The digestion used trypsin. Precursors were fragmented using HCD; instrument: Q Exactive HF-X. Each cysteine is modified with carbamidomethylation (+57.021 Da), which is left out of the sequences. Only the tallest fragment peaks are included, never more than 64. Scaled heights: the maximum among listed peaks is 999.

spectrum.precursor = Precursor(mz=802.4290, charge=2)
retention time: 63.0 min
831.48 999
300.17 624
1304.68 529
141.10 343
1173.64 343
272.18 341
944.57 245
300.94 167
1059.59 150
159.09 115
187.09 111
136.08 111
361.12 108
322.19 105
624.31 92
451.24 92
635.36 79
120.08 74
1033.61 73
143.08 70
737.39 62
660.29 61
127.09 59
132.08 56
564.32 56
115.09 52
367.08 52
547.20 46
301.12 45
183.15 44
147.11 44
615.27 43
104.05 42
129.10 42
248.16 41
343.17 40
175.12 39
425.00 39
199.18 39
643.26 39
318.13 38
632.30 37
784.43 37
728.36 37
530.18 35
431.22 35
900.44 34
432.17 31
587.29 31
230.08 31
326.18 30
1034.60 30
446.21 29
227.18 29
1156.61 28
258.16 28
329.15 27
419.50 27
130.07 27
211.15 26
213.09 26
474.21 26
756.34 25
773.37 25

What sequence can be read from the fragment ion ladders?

The precursor is at m/z 802.4290, its charge is 2+, and its neutral mass is 1602.843 Da.

Reading the y ions from the C-terminus, with water plus a proton (19.018) as the start:
y1 175.12: +156.10 = R
y2 322.19: +147.07 = F
y3 451.24: +129.05 = E
y4 564.32: +113.08 = L/I
y5 635.36: +71.04 = A
y7 831.48: +196.12 = possibly P + V (order not shown)
y8 944.57: +113.09 = L/I
y9 1059.59: +115.02 = D
y10 1173.64: +114.05 = N
y11 1304.68: +131.04 = M
Step from the last y ion to MH+: 299.17 = possibly L/I + W (order not shown)

Start at 1.007 (a proton) and follow the b series from the N-terminus:
b2 300.17: +299.16 = possibly L/I + W (order not shown)
b3 431.22: +131.05 = M
b5 660.29: +229.07 = possibly D + N (order not shown)
b6 773.37: +113.08 = L/I

That gives (299.16 Da)MNDL(196.12 Da)ALEFR; these steps do not settle the rest. Mass does not tell L from I, so L stands for either.

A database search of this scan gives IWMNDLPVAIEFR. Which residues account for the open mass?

299.16 Da is IW, whose residues add up to 299.163.
196.12 Da is PV, whose residues add up to 196.121.
Total: 1602.823 Da calculated, 1602.843 Da from the precursor.

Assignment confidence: near certain, 99%
Annotated peaks: y1 (175.12), y2 (322.19), y3 (451.24), y4 (564.32), y5 (635.36), y7 (831.48), y8 (944.57), y9 (1059.59), y10 (1173.64), y11 (1304.68), b2 (300.17), b3 (431.22), b5 (660.29), b6 (773.37), y10-NH3 (1156.61), b5-NH3 (643.26), a2 (272.18), a5 (632.30), internal LP-CO (183.15), internal LP (211.15), internal ND (230.08), internal WM (318.13), internal DLP (326.18), internal NDL (343.17), internal MND (361.12), internal WMN (432.17), internal MNDL (474.21), internal WMND (547.20), immonium M (104.05), immonium F (120.08), immonium W (159.09)